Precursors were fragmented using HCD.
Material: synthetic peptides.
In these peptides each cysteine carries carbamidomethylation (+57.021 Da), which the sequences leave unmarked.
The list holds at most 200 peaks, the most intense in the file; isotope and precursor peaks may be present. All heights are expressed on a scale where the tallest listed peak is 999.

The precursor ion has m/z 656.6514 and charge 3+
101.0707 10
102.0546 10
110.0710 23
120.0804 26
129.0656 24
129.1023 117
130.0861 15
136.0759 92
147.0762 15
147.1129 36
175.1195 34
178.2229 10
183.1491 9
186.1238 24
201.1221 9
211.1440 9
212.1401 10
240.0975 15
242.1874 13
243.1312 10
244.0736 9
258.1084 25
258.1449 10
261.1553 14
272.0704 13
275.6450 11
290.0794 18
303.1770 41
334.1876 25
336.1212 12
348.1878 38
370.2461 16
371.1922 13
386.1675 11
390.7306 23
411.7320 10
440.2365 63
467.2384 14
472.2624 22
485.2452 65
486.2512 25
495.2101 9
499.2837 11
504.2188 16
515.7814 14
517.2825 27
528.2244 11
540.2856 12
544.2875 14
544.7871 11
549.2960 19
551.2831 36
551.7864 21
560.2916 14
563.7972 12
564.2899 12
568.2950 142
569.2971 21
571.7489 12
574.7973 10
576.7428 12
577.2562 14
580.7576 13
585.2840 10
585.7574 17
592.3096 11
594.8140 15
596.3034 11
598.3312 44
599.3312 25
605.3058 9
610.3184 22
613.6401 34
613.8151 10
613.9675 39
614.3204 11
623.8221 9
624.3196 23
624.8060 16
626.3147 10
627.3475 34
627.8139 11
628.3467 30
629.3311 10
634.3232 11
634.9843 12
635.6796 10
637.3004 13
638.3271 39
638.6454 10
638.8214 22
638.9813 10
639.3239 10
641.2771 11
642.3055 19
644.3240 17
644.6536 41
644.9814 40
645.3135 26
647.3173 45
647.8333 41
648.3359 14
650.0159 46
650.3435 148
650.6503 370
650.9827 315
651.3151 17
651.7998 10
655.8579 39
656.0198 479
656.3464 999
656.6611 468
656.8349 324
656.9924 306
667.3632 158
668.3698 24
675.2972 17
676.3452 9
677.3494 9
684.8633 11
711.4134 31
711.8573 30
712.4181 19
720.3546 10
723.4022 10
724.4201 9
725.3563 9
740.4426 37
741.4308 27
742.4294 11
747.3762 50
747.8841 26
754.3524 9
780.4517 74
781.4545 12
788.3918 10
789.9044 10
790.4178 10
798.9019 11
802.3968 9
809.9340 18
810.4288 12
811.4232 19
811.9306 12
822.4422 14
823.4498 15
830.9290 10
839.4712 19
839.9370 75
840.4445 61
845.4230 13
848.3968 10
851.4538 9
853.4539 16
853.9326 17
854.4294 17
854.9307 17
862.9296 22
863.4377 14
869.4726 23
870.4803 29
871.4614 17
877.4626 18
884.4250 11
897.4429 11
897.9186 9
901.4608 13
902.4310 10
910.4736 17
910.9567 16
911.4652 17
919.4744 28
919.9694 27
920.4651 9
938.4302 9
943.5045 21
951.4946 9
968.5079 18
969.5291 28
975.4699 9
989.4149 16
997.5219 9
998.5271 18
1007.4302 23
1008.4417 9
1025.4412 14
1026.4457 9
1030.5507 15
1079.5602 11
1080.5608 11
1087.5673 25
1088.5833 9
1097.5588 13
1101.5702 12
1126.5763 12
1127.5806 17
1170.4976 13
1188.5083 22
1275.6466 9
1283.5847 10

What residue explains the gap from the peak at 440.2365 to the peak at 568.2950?
It works out to 128.0585, which fits glutamine (Q) (residue mass 128.0586).

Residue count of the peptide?
The peptide has 17 residues.

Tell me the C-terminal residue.
Arginine, R.

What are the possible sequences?
ECGKAFSTGSYLVQHQR
Est. probability: 0.99

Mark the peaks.
101.0707 = Q immonium, 102.0546 = a1, 110.0710 = H immonium, 120.0804 = F immonium, 136.0759 = Y immonium, 175.1195 = y1, 186.1238 = int GK, 272.0704 = b2-H2O, 290.0794 = b2, 303.1770 = y2, 334.1876 = y5++, 390.7306 = y6++, 440.2365 = y3, 472.2624 = y7++, 504.2188 = b10-H2O++, 515.7814 = y8++, 528.2244 = b5-H2O, 544.2875 = y9++, 544.7871 = y9++ 13C, 560.2916 = y15+++, 568.2950 = y4, 569.2971 = y4 13C, 585.7574 = b11-H2O++, 594.8140 = y10++, 613.6401 = y16+++, 629.3311 = y11-H2O++, 638.3271 = y11++, 650.3435 = y5-NH3, 650.6503 = precursor-H2O+++, 650.9827 = precursor-H2O+++ 13C, 651.3151 = precursor-H2O+++ 13C2, 667.3632 = y5, 668.3698 = y5 13C, 675.2972 = b6-H2O, 711.8573 = y12++, 747.3762 = y13++, 747.8841 = y13++ 13C, 780.4517 = y6, 781.4545 = y6 13C, 811.4232 = y14++, 811.9306 = y14++ 13C, 830.9290 = y15-H2O++, 839.9370 = y15++, 840.4445 = y15++ 13C, 910.9567 = y16-H2O++, 911.4652 = y16-H2O++ 13C, 943.5045 = y7, 1007.4302 = b10-H2O, 1008.4417 = b10-H2O 13C, 1025.4412 = b10, 1026.4457 = b10 13C, 1030.5507 = y8, 1087.5673 = y9, 1170.4976 = b11-H2O, 1188.5083 = b11, 1275.6466 = y11, 1283.5847 = b12-H2O